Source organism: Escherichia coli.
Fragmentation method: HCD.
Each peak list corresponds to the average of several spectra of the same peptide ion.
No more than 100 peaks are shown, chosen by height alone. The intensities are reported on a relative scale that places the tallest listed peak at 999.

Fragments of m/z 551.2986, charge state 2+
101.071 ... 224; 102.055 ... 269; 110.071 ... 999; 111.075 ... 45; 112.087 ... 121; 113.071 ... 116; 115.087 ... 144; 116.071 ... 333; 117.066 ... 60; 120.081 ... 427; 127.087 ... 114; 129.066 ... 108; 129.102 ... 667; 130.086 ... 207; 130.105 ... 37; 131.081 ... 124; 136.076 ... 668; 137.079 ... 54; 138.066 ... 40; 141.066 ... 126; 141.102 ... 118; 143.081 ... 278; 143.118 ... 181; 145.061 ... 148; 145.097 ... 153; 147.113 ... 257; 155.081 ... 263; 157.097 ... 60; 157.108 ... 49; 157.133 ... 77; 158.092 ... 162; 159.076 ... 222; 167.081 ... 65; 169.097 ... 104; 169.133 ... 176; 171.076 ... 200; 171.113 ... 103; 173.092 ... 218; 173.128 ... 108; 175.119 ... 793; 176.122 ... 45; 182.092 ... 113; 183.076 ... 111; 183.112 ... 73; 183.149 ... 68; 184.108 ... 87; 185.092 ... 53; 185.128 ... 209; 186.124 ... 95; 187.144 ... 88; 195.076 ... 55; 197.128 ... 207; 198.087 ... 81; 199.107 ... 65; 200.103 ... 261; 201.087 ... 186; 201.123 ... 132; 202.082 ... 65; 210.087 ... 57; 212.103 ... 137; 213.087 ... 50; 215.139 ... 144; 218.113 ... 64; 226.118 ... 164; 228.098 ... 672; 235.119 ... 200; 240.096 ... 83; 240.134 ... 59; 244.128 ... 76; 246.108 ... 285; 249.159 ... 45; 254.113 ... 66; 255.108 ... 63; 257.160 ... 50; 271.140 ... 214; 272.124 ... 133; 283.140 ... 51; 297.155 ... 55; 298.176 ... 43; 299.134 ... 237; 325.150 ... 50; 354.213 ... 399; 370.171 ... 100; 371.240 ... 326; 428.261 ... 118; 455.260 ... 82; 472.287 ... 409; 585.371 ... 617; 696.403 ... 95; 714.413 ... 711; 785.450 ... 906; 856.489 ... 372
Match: SGTAAEITPVR, 99%
Modifications: none
Bonds covered: 8 of 10
Peaks accounted for:
m/z 102.055: immonium E
m/z 112.087: immonium R-NH3
m/z 117.066: a2+
m/z 145.061: b2+
m/z 157.108: y1-H2O+
m/z 158.092: y1-NH3+
m/z 175.119: y1+
m/z 176.122: y1+ 13C
m/z 218.113: a3+
m/z 226.118: TAA-H2O internal
m/z 228.098: b3-H2O+
m/z 244.128: TAA internal
m/z 246.108: b3+
m/z 254.113: AAE-H2O internal
m/z 257.160: y2-NH3+
m/z 272.124: AAE internal
m/z 298.176: TPV internal
m/z 299.134: b4-H2O+
m/z 354.213: y3-NH3+
m/z 370.171: b5-H2O+
m/z 371.240: y3+
m/z 455.260: y4-NH3+
m/z 472.287: y4+
m/z 585.371: y5+
m/z 696.403: y6-H2O+
m/z 714.413: y6+
m/z 785.450: y7+
m/z 856.489: y8+